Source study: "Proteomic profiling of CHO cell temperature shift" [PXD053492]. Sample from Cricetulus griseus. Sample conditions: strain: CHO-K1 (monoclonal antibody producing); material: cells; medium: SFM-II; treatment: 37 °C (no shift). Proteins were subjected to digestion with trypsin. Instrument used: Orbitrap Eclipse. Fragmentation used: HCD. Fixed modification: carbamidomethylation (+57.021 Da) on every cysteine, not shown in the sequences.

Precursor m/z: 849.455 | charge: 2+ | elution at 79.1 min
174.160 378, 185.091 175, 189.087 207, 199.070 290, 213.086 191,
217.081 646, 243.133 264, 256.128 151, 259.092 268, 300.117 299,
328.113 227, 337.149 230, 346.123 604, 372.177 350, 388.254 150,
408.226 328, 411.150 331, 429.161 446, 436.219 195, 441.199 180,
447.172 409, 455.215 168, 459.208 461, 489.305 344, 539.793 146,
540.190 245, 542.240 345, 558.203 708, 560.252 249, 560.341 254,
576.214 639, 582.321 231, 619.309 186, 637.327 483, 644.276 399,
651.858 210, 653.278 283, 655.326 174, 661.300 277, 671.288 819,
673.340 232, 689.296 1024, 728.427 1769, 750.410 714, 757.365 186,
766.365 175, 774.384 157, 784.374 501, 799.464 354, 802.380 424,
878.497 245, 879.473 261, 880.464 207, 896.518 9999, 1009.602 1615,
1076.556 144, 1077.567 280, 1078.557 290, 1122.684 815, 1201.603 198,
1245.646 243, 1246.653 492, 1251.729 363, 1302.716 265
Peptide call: ETSEELLPAPAATQIK
ID confidence: high, 90%
Alternative assignments: n/a
Elemental formula: C74H124N18O27; Calculated mass: 1696.8883 Da; Bonds covered: 9 of 15; Residues whose order the peaks leave open: E1-E4, P10-A11, Q14-K16
Assignments:
174.160 378 = ?, 185.091 175 = ?, 189.087 207 = int(TS), 199.070 290 = int(SE-H2O), 213.086 191 = b2-H2O,
217.081 646 = int(SE), 243.133 264 = int(EL), 256.128 151 = ?, 259.092 268 = int(EE), 300.117 299 = b3-H2O,
328.113 227 = int(SEE-H2O), 337.149 230 = ?, 346.123 604 = int(SEE), 372.177 350 = int(EEL), 388.254 150 = y3,
408.226 328 = int(PAPAA), 411.150 331 = ?, 429.161 446 = b4-H2O, 436.219 195 = ?, 441.199 180 = ?,
447.172 409 = b4, 455.215 168 = ?, 459.208 461 = int(SEEL), 489.305 344 = y4, 539.793 146 = ?,
540.190 245 = ?, 542.240 345 = ?, 558.203 708 = b5-H2O, 560.252 249 = ?, 560.341 254 = y5,
576.214 639 = b5, 582.321 231 = int(PAATQI), 619.309 186 = ?, 637.327 483 = ?, 644.276 399 = ?,
651.858 210 = ?, 653.278 283 = ?, 655.326 174 = ?, 661.300 277 = a6, 671.288 819 = b6-H2O,
673.340 232 = ?, 689.296 1024 = b6, 728.427 1769 = y7, 750.410 714 = ?, 757.365 186 = ?,
766.365 175 = ?, 774.384 157 = a7, 784.374 501 = b7-H2O, 799.464 354 = y8, 802.380 424 = b7,
878.497 245 = ?, 879.473 261 = ?, 880.464 207 = ?, 896.518 9999 = y9, 1009.602 1615 = y10,
1076.556 144 = ?, 1077.567 280 = ?, 1078.557 290 = ?, 1122.684 815 = y11, 1201.603 198 = ?,
1245.646 243 = ?, 1246.653 492 = ?, 1251.729 363 = y12, 1302.716 265 = ?